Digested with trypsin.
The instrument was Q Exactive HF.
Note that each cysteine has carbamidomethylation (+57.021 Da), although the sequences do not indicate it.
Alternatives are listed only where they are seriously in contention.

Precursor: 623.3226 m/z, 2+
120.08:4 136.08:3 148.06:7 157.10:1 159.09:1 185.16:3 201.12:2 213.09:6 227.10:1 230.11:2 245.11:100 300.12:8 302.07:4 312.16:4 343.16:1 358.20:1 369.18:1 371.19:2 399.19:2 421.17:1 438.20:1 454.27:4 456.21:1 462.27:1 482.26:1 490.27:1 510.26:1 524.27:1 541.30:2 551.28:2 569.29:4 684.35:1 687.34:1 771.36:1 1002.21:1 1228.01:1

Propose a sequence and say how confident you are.
* SPDVGLYGVIPE (confident)

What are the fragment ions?
245.11 y2 | 300.12 b3 | 148.06 y1 | 213.09 internal PD | 312.16 internal PDV | 569.29 b6 | 136.08 imm. Y | 399.19 b4 | 541.30 a6 | 371.19 a4 | 551.28 b6-18 | 456.21 b5 | 482.26 internal PDVGL | 438.20 b5-18 | 358.20 y3 | 771.36 b8-18 | 369.18 internal PDVG | 227.10 y2-18 | 157.10 a2

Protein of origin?
Ras GTPase-activating-like protein IQGAP1 (Iqgap1, Q9JKF1), residues 648 to 659.

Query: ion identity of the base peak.
The annotation at m/z 245.11 is y2, which stands for the last 2 residues (PE), charge 1+.

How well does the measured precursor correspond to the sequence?
The calculated value is m/z 623.3217, and the resulting error is +1.4 ppm.